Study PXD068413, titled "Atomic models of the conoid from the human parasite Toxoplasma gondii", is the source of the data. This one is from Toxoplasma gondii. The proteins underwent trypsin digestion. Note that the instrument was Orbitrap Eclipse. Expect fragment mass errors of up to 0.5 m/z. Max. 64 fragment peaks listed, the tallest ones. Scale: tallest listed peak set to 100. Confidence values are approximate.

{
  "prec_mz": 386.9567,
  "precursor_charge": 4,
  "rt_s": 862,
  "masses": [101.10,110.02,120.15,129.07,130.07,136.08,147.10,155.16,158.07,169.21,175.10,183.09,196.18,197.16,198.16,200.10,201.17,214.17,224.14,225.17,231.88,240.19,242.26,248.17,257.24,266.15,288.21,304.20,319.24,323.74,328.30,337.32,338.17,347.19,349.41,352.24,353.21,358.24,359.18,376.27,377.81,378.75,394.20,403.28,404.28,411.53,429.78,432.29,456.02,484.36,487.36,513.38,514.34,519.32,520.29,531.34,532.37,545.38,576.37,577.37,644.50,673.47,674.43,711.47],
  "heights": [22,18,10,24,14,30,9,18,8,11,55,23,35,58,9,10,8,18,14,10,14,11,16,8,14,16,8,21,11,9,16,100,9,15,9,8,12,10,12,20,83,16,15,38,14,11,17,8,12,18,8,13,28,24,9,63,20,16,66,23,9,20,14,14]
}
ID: HQQIQAQNLHATR, very high
Elemental formula: C64H105N25O20
Mass error: +0.6 ppm
Intensity explained: 22%
Backbone bonds with an ion: 7 of 12
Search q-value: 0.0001
Organism: Toxoplasma gondii
Observed mass: 1543.798 Da
Order not fixed by the main ion series: H1-Q2, I4-Q5, A6-Q7, N8-L9, A11-T12
Fragment ions: 175.10 -> y1, 248.17 -> b2-18, 266.15 -> b2, 347.19 -> y3, 394.20 -> b3, 456.02 -> y8^2, 484.36 -> y4, 531.34 -> b9^2, 576.37 -> y10^2, 711.47 -> y6